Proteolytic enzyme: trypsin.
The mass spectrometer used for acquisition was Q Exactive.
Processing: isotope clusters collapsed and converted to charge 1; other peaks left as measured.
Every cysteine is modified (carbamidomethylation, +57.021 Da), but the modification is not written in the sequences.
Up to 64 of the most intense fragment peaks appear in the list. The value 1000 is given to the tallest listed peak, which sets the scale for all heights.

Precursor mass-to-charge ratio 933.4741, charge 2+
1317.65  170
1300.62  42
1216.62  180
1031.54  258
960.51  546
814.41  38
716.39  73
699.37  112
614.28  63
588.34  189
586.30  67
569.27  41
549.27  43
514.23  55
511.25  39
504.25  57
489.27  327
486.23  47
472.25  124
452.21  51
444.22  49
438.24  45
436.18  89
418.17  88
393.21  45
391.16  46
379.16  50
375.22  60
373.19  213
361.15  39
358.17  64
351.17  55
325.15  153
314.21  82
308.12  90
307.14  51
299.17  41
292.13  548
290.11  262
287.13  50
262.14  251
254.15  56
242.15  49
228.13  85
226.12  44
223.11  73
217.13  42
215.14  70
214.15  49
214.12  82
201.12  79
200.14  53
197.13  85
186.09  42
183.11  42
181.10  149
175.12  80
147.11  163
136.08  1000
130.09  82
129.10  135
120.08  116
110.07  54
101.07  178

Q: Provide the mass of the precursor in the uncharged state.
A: From (m/z − 1.00728) × 2 we get 1864.934 Da.

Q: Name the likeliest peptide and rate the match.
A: GSYQLTGQAPFQVNIDK - 0.99

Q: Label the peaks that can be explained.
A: Imm-Q (101.07) | Imm-F (120.08) | y1-H2O (129.10) | y1-NH3 (130.09) | Imm-Y (136.08) | y1 (147.11) | int. GQ (186.09) | int. LT-H2O (197.13) | int. QV-CO (200.14) | int. VN (214.12) | int. QL-CO (214.15) | int. LT (215.14) | int. QV (228.13) | int. QL (242.15) | y2 (262.14) | int. TGQ (287.13) | b3-H2O (290.11) | int. YQ (292.13) | b3 (308.12) | int. TGQA (358.17) | int. SYQ-H2O (361.15) | int. PFQ (373.19) | y3 (375.22) | int. SYQ (379.16) | b4-H2O (418.17) | b4 (436.18) | int. QAPF (444.22) | y4 (489.27) | b5 (549.27) | int. PFQVN (586.30) | y5 (588.34) | y6-NH3 (699.37) | y6 (716.39) | y8 (960.51) | y9 (1031.54) | y11 (1216.62) | y12 (1317.65)

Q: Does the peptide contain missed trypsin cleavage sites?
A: It has none.

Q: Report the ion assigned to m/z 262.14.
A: m/z 262.14 represents y2, namely the last 2 residues (DK), charge 1+.